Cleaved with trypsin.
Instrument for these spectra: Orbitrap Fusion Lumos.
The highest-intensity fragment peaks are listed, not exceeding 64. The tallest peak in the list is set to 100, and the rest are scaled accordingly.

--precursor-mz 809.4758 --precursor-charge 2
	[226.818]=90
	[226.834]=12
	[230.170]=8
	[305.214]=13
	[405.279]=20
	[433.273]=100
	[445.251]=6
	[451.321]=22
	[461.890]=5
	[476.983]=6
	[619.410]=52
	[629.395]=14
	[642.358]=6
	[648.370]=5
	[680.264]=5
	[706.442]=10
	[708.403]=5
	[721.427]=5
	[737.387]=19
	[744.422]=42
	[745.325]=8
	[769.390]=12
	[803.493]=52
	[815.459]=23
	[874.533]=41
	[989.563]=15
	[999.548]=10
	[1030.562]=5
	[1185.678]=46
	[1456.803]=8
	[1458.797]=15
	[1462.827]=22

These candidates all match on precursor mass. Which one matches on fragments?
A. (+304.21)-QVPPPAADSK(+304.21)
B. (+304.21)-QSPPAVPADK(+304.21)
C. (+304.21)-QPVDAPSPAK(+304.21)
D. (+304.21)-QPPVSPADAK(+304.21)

Answer: C

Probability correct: 99%
Assignments: 305.214 [tag ion], 405.279 [a1], 433.273 [b1], 451.321 [y1], 619.410 [y3], 629.395 [b3], 706.442 [y4], 744.422 [b4], 803.493 [y5], 815.459 [b5], 874.533 [y6], 989.563 [y7], 999.548 [b7], 1185.678 [y9]